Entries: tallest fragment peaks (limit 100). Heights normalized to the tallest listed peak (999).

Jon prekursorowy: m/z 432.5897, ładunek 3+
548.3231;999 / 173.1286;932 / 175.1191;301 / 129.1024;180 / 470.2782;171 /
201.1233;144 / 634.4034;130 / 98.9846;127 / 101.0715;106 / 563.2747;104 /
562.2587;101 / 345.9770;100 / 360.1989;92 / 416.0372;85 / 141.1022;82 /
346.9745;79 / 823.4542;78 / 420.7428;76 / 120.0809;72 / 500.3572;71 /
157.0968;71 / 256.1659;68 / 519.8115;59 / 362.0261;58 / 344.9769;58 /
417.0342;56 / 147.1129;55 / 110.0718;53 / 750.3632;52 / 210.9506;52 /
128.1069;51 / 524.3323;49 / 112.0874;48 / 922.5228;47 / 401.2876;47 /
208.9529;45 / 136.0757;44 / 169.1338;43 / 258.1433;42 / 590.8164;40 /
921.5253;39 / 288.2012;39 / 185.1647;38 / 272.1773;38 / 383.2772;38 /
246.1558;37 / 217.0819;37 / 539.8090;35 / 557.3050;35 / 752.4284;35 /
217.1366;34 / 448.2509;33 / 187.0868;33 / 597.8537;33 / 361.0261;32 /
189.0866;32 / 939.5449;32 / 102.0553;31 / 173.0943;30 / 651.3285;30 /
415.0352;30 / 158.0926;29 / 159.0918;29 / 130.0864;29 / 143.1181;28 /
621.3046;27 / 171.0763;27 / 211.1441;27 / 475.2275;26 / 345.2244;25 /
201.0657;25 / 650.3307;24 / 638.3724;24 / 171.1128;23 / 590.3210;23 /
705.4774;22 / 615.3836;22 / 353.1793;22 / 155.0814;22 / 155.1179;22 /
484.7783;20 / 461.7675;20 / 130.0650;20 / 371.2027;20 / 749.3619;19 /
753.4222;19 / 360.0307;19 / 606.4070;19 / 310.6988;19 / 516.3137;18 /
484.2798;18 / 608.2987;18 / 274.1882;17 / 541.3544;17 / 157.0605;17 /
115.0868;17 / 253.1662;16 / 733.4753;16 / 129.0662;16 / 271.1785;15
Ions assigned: {"548.3231": "y10²⁺", "173.1286": "a2", "175.1191": "y1", "129.1024": "internal VG-CO", "470.2782": "y8²⁺", "201.1233": "b2", "823.4542": "y7-NH3", "420.7428": "y7²⁺", "157.0968": "internal VG", "256.1659": "internal VGV", "519.8115": "y9²⁺", "524.3323": "y4-NH3", "112.0874": "immonium R-NH3", "922.5228": "y8-NH3", "258.1433": "b3", "539.8090": "y10-NH3²⁺", "597.8537": "y11²⁺", "939.5449": "y8", "158.0926": "y1-NH3", "143.1181": "internal VA-CO", "211.1441": "internal PL", "638.3724": "y5-NH3", "171.1128": "internal VA", "461.7675": "y8-NH3²⁺", "541.3544": "y4", "271.1785": "y4²⁺"}
Best hit: TVGVVANNPLRR (confidence 99%)
Modified residues: none
Elemental formula: C55H98N20O16
Precursor error: +0.2 ppm
Bonds covered: 7 of 11
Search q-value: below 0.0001
Source protein: Propionyl-CoA carboxylase beta chain 6 (PCCase) (Propanoyl-CoA:carbon dioxide ligase) (pccB, Q0RE10)
Taxon: Frankia alni
Observed mass: 1294.747 Da
Residues the ladder does not order: A6-N8, P9-R11

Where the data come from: The sample derives from Frankia alni ACN14a. Sample details: strain: ACN14a. The proteins were cleaved with trypsin. Measured on Q Exactive.